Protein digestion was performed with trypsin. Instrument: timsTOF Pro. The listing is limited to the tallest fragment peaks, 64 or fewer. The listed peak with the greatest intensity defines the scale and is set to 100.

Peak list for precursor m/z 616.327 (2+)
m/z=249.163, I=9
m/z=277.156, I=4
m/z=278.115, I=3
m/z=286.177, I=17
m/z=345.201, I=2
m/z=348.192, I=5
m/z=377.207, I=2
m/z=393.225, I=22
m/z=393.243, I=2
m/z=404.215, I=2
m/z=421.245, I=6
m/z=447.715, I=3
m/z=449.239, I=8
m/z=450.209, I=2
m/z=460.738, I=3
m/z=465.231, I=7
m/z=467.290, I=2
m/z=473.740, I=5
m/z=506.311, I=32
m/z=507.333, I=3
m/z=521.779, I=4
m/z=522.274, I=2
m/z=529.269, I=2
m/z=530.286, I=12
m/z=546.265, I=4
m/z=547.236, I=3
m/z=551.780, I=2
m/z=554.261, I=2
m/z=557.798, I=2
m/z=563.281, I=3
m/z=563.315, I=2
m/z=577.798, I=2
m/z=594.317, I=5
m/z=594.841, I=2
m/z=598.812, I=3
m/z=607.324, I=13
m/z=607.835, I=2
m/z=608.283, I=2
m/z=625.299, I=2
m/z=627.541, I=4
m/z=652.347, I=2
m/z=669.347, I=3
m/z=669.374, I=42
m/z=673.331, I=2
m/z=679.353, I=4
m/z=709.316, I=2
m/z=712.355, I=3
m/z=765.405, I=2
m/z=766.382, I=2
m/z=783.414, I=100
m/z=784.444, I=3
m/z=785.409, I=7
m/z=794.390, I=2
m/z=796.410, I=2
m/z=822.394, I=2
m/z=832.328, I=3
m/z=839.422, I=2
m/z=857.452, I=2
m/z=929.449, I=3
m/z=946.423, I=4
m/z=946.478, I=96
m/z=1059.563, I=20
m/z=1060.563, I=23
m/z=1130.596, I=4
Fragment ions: 277.156 [int(LY)], 278.115 [int(YN)], 286.177 [b3], 348.192 [int(ALY)], 393.225 [y3], 421.245 [a4], 449.239 [b4], 465.231 [y7-NH3++], 473.740 [y7++], 506.311 [y4], 521.779 [y8-NH3++], 530.286 [y8++], 554.261 [int(LYNY)], 563.281 [b5], 607.324 [prec-H2O++], 652.347 [y5-NH3], 669.374 [y5], 709.316 [b6-NH3], 766.382 [y6-NH3], 783.414 [y6], 822.394 [b7-NH3], 839.422 [b7], 929.449 [y7-NH3], 946.478 [y7], 1059.563 [y8], 1060.563 [y8 isotope], 1130.596 [y9]
Possible peptides:
1. TALYNYLFAR 99%
Modifications: none; Molecular formula: C59H86N14O15; Calculated monoisotopic mass: 1230.6397 Da; Intensity explained: 80%; Neutral mass: 1230.639 Da; Order not fixed by the main ion series: F8-R10